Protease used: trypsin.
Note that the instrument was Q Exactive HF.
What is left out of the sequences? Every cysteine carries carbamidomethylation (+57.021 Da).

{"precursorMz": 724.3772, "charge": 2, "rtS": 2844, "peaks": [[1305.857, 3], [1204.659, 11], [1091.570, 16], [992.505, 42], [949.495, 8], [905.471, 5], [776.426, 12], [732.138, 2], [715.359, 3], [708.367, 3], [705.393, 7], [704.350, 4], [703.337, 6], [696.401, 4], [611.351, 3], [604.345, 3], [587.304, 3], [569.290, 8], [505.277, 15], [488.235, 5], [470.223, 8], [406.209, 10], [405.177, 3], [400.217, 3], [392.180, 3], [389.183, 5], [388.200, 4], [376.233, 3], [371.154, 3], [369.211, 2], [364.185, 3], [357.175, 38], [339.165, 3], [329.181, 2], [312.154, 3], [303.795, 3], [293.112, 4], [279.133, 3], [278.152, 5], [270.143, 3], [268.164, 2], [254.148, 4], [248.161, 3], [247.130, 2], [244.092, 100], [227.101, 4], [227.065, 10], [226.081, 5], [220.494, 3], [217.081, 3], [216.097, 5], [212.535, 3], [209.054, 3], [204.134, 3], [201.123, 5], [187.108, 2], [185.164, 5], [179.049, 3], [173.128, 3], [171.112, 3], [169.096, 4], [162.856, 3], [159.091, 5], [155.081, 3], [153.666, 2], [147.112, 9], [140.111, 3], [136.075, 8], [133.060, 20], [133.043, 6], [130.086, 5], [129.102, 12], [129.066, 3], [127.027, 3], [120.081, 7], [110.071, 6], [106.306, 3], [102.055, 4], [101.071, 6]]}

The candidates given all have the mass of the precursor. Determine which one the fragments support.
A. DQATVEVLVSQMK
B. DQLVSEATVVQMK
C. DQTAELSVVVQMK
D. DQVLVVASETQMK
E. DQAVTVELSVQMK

Choice B (DQLVSEATVVQMK).

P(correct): 0.99
Annotated peaks: 147.112 [y1 +K] | 278.152 [y2 +M] | 406.209 [y3 +Q] | 505.277 [y4 +V] | 604.345 [y5 +V] | 705.393 [y6 +T] | 776.426 [y7 +A] | 905.471 [y8 +E] | 992.505 [y9 +S] | 1091.570 [y10 +V] | 1204.659 [y11 +L] | 244.092 [b2 +DQ] | 357.175 [b3 +L] | 129.102 [y1-H2O] | 130.086 [y1-NH3] | 388.200 [y3-H2O] | 389.183 [y3-NH3] | 226.081 [b2-H2O] | 227.065 [b2-NH3] | 339.165 [b3-H2O] | 216.097 [a2] | 329.181 [a3] | 169.096 [int(VS-H2O)] | 173.128 [int(TV-CO)] | 187.108 [int(VS)] | 201.123 [int(TV)] | 217.081 [int(SE)] | 101.071 [Imm-Q] | 102.055 [Imm-E]